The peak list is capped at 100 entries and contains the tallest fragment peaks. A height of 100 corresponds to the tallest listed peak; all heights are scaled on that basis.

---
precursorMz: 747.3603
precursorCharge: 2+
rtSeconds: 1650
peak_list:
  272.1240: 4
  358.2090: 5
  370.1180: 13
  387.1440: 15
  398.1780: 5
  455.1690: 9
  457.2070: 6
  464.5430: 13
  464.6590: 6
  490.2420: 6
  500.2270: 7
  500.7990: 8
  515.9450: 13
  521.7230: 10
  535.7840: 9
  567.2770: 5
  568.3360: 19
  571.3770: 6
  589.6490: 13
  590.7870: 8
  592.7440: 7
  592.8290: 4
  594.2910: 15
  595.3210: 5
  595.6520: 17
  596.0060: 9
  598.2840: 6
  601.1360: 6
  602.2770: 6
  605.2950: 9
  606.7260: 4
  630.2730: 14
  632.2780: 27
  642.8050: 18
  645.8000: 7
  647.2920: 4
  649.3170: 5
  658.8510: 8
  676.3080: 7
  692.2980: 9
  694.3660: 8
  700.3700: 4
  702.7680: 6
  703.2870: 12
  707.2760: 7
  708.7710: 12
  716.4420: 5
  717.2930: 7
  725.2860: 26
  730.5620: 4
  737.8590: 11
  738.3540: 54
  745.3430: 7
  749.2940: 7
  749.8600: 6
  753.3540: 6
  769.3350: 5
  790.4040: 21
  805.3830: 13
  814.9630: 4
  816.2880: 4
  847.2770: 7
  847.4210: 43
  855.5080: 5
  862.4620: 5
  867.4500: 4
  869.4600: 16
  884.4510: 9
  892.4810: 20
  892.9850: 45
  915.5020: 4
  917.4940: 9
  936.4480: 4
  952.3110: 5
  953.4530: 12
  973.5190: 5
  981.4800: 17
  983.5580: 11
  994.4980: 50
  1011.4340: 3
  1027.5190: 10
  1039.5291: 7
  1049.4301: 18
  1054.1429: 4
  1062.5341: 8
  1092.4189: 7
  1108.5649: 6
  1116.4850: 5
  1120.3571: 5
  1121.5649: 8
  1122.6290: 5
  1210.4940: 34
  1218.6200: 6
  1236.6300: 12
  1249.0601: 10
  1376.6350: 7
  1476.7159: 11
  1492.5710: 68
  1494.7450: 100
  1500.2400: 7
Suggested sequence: QEEIFGPVC(+57.02)TVSK
Certainty: secure
Other contenders: none
PTMs: carbamidomethylation on C9
Chemical formula: C65H104N16O22S
Theoretical neutral mass: 1492.7232 Da
Precursor mass error: -11.5 ppm
Protein's organism: Periconia digitata
Precursor neutral mass: 1492.706 Da
Explained peaks: 370.1180 [b3-NH3], 387.1440 [b3], 500.2270 [b4], 594.2910 [y5], 630.2730 [b5-NH3], 647.2920 [b5], 738.3540 [precursor-H2O(2+)], 790.4040 [y7], 847.4210 [y8], 994.4980 [y9], 1218.6200 [y11-H2O], 1236.6300 [y11]

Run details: The sample analysed here came from Periconia digitata. Mycelium ground in liquid nitrogen, sequential Tris/NaCl/urea/guanidine extraction, reduction, alkylation, trypsin digestion, C18 cleanup; nanoUHPLC timsTOF Pro PASEF DDA, Aurora C18 column, 57 min gradient. Sample conditions: strain: Y3 (CNCM I-4278); material: mycelium. The digestion used trypsin. The data come from timsTOF Pro.